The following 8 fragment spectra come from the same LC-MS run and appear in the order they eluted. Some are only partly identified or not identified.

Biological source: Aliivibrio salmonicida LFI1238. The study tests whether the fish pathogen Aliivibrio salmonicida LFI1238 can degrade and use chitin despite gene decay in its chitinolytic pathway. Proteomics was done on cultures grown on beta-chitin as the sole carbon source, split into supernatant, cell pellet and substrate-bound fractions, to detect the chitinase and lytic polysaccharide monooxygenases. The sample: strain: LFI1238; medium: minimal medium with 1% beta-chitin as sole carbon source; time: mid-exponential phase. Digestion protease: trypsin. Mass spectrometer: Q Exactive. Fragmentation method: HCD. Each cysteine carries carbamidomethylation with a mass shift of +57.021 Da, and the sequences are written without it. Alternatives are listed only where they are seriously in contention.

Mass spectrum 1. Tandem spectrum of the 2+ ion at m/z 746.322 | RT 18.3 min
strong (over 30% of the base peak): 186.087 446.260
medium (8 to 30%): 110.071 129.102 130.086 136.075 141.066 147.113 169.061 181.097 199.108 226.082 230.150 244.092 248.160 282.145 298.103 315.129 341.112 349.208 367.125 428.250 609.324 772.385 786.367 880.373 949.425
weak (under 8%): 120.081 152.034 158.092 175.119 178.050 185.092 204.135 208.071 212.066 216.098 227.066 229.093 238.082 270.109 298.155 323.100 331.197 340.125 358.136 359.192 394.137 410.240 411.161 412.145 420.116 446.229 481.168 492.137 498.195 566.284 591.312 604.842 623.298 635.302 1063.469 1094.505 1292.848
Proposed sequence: none found

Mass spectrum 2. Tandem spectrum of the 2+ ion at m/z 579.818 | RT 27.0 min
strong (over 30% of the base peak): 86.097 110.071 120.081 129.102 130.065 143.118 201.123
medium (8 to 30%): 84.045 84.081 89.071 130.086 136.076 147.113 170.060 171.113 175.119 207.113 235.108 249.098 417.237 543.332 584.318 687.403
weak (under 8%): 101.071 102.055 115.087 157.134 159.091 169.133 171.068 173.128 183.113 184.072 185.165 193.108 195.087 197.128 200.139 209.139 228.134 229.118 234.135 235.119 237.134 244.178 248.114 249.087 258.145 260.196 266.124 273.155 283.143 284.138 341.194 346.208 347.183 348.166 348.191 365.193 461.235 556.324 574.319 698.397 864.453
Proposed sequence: no reliable match

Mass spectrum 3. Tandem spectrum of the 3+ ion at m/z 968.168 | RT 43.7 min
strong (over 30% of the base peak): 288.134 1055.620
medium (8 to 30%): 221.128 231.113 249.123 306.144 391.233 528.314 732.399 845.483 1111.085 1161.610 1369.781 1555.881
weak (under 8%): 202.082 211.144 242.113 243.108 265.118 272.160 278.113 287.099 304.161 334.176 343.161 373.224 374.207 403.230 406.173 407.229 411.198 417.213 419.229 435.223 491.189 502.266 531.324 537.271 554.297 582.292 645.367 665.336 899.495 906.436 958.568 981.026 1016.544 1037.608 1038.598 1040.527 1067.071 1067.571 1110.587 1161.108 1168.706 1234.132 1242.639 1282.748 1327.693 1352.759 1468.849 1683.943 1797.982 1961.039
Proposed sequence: none found

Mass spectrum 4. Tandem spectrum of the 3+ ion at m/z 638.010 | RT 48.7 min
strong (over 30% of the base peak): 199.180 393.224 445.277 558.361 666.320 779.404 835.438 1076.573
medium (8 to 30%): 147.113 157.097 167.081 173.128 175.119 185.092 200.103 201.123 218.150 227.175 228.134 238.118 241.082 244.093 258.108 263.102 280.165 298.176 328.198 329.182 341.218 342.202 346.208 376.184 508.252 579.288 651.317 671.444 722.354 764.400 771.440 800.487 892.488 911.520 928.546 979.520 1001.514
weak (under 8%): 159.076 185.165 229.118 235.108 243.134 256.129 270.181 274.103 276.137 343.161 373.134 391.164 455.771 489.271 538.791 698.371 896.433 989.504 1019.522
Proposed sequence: no reliable match
Seems to contain ions of: M[+15.9949]KDFLIAPSILSADFAR, charge 3, m/z 637.67; its peaks: y1 175.119, b2 276.137, b3 391.164, y3 393.224, y4 508.252, y5 579.288, b5 651.317, y6 666.320, b6 764.400, y7 779.404, b7 835.438, y8 892.488, y9 979.520, b9 1019.522, y10 1076.573

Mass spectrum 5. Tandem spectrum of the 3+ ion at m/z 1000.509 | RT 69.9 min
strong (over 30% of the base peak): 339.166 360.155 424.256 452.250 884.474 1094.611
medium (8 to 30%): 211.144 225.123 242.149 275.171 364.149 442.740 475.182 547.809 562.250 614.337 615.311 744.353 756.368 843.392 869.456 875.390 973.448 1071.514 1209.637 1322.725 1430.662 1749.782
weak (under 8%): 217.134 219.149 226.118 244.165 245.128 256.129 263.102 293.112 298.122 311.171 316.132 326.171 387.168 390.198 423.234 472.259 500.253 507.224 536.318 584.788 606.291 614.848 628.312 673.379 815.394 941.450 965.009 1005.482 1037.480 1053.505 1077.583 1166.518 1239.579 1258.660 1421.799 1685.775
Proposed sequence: unassigned

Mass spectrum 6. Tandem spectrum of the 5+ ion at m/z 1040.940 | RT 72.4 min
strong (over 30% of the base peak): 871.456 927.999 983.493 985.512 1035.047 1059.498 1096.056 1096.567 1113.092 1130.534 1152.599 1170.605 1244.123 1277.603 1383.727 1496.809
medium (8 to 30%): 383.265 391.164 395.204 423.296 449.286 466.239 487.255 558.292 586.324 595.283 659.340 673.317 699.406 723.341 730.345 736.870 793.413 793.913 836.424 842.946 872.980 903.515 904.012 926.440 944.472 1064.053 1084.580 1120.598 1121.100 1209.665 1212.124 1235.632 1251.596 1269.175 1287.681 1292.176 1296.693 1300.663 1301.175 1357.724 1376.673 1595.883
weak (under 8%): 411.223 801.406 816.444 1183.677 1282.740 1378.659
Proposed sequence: unidentified
Seems to contain ions of: FEPLVISSLLFLQEAGYR, charge 2, m/z 1041.57; its peaks: y3 395.204, y4 466.239, b4 487.255, b5 586.324, y5 595.283, b6 699.406, y6 723.341, y7 836.424, y8 983.493, y10 1209.665, y11 1296.693, y12 1383.727, y13 1496.809, y14 1595.883

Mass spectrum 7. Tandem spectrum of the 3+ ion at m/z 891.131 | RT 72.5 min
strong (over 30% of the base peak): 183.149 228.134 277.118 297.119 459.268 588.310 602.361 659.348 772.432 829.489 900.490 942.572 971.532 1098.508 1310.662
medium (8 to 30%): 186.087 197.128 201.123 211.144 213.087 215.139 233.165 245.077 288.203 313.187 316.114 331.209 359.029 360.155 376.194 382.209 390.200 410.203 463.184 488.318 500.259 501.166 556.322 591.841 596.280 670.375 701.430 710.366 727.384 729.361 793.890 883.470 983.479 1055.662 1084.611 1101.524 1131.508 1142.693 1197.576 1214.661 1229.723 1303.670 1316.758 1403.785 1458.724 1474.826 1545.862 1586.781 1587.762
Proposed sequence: no confident match

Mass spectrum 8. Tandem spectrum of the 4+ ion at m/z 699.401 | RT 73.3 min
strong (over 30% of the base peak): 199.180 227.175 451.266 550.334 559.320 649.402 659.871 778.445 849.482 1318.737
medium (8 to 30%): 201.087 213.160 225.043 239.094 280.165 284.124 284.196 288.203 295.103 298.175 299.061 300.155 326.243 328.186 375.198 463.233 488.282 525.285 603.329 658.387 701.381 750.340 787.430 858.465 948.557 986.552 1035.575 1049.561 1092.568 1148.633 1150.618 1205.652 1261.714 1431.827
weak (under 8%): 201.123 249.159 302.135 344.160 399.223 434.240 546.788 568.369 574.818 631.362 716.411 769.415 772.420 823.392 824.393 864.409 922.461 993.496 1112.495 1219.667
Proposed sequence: IIVIESEHQVIGILVDSVAEVVYLR with an M+1 precursor
Confidence: highly likely, 90%
Monoisotopic mass: 2792.5688 Da
Explained intensity: 67%
Peak identities: [(288.203, "y2"), (451.266, "y3"), (550.334, "y4"), (649.402, "y5"), (778.445, "y6"), (849.482, "y7"), (948.557, "y8"), (1035.575, "y9"), (1150.618, "y10"), (227.175, "b2"), (326.243, "b3"), (568.369, "b5"), (1049.561, "b9"), (525.285, "b9(2+)"), (1148.633, "b10"), (574.818, "b10(2+)"), (1261.714, "b11"), (631.362, "b11(2+)"), (1318.737, "b12"), (659.871, "b12(2+)"), (1431.827, "b13"), (716.411, "b13(2+)"), (434.240, "y3-NH3"), (199.180, "a2"), (201.087, "internal-AE"), (213.160, "internal-IV"), (284.124, "internal-VDS-H2O"), (284.196, "internal-IGI"), (300.155, "internal-VAE"), (302.135, "internal-VDS"), (328.186, "internal-LVD"), (399.223, "internal-VAEV")]